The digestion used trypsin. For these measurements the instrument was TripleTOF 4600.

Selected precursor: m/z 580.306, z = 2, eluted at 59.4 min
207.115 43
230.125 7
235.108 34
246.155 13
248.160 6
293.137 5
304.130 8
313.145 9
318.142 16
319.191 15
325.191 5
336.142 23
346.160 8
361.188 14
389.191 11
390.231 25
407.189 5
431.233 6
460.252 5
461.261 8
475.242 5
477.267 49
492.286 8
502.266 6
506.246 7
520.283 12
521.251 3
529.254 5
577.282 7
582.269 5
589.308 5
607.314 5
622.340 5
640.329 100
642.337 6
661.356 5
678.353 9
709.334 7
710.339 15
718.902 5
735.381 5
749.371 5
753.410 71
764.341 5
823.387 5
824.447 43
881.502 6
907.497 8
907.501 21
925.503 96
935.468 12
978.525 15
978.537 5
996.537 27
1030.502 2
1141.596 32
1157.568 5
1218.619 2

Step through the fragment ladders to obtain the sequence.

For precursor m/z 580.306 and charge 2+: neutral mass 1158.597 Da.

Here is the y series, read from the C-terminus and starting from water plus a proton (19.018):
y2 248.160: +229.142 = a gap, perhaps K + T
y4 390.231: +142.071 = maybe A + A
y5 477.267: +87.036 = S
y6 640.329: +163.062 = Y
y7 753.410: +113.081 = L/I
y8 824.447: +71.037 = A
y9 925.503: +101.056 = T
y10 996.537: +71.034 = A
Interval from the last y ion to the full peptide (MH+): 163.07 = Y

Starting from a proton (1.007), the b series reads from the N-terminus:
b2 235.108: +234.101 = a gap, perhaps A + Y, or F + S, or H + P
b4 407.189: +172.081 = a gap, perhaps A + T
b5 520.283: +113.094 = L/I

Together the steps give YATALYS[142.071 Da][229.142 Da], with each open stretch written as its mass. Mass does not tell L from I, so L stands for either.

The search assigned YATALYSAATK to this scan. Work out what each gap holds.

The gap of 142.071 is AA, calculated 142.074.
The gap of 229.142 is TK, calculated 229.143.
Total: 1158.592 Da calculated, 1158.597 Da from the precursor.

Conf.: near certain, 99%
Ion assignments: 207.115 (a(2)) | 235.108 (b(2)) | 248.160 (y(2)) | 318.142 (b(3)-H2O) | 390.231 (y(4)) | 407.189 (b(4)) | 477.267 (y(5)) | 502.266 (b(5)-H2O) | 520.283 (b(5)) | 640.329 (y(6)) | 753.410 (y(7)) | 823.387 (b(8)-H2O) | 824.447 (y(8)) | 907.497 (y(9)-H2O) | 925.503 (y(9)) | 978.525 (y(10)-H2O) | 996.537 (y(10))